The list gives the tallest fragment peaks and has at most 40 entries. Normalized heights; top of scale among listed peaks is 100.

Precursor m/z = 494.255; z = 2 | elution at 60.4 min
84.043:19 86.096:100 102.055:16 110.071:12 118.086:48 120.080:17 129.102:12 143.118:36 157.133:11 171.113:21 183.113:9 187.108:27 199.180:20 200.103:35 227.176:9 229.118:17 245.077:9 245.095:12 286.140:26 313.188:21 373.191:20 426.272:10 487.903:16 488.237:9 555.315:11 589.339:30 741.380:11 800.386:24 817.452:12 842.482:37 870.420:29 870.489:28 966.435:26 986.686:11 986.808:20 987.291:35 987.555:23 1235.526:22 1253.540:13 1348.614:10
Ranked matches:
1. AQIIEADEV (confident)
Modified residues: none; Elemental formula: C42H70N10O17; Calculated monoisotopic mass: 986.4920 Da; Backbone bonds with an ion: 6 of 8; From protein: Ras-related GTP-binding protein A (RRAGA, Q7L523); Position in protein: 195-203; Organism: Homo sapiens; Order not fixed by the main ion series: A1-Q2, A6-D7
Interpreted peaks: y1 (118.086), b2 (200.103), b3 (313.188), b4 (426.272), b5 (555.315), b7 (741.380), b8 (870.420), y2-18 (229.118), Imm-E-18 (84.043), Imm-L/I (86.096), Imm-E (102.055)

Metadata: organism=Homo sapiens. Experimental condition: run type: fraction series; strain: SK-N-MC expressing HLA-A*02:01; material: cells; health: Ewing sarcoma; treatment: untreated; extract: HLA class I peptides (bb7.2 immunoprecipitation); fraction: 6. The analysis was done without digesting the sample with a protease. What were the spectra measured on? Orbitrap Fusion.